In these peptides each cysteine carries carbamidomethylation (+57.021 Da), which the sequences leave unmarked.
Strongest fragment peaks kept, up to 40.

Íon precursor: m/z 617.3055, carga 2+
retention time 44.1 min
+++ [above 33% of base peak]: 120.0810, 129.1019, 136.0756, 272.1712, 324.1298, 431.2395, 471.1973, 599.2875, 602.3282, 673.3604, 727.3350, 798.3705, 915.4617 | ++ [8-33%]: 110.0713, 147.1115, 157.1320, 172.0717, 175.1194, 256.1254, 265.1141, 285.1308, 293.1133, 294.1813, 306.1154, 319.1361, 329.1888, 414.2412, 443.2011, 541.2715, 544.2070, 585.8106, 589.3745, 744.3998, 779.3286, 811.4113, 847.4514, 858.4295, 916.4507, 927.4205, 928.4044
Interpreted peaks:
mz,ion
120.0810,immonium F
172.0717,b2
175.1194,y1
319.1361,b3
414.2412,y4
544.2070,b6-NH3
602.3282,y6
673.3604,y7
744.3998,y8
858.4295,y9
915.4617,y10
Best candidate: GNFGNAASTPAAR, 99%
Modifications: none
Molecular formula: C51H80N18O18
Mass error: +5.4 ppm
Bond coverage: 8 of 12
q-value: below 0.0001
Neutral mass: 1232.596 Da

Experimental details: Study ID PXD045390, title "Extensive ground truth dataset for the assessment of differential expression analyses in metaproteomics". The protease used was trypsin. Instrument: Orbitrap Exploris 480 (fragmentation by HCD).